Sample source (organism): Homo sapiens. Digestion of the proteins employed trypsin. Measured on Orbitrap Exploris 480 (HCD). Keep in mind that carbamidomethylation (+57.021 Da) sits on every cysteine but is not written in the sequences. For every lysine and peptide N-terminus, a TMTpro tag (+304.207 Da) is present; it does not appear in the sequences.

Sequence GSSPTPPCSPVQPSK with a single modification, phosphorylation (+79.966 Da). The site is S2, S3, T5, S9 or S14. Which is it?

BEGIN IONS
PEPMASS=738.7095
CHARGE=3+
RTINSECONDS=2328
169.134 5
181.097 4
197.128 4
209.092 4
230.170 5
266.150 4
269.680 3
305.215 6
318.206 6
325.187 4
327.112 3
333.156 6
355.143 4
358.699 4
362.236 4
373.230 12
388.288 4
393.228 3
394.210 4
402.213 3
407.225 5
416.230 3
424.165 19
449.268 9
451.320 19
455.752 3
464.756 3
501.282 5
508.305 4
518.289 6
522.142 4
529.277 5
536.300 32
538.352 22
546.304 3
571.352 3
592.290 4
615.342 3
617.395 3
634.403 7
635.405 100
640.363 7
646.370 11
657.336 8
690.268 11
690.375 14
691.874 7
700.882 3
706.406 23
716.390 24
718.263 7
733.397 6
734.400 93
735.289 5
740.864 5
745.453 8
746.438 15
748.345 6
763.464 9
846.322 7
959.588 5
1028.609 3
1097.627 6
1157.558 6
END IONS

The modification resides on S9; written in full, GSSPTPPCS(+79.97)PVQPSK. S9, not T5, is consistent with b5 at 734.400 and y10 2+ at 740.864. The observation of y2 at 538.352, y3 at 635.405 and y4 at 763.464 is consistent with S9 and inconsistent with S14. b3 at 536.300, b5 at 734.400 and y10 2+ at 740.864: consistent with S9, not with S3.

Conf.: 99%
Matched peaks: 635.405 y3, 734.400 b5, 536.300 b3, 716.390 b5-H2O, 706.406 a5, 538.352 y2, 451.320 y1, 746.438 y4-NH3, 373.230 y4-H2O 2+, 449.268 b2, 763.464 y4, 745.453 y4-H2O, 691.874 y10-H3PO4 2+, 718.263 internal PPCS(+79.97)PV, 518.289 b3-H2O, 318.206 y3 2+, 305.215 cleaved tag, 1157.558 b9-H3PO4, 740.864 y10 2+, 959.588 y6, 169.134 internal PV-CO, 522.142 internal PPCS(+79.97), 355.143 internal PPC, 325.187 internal PVQ, 508.305 a3, 362.236 b1, 197.128 internal PV, 617.395 y3-H2O, 269.680 y2 2+, 1028.609 y7-H3PO4, 615.342 b4-H2O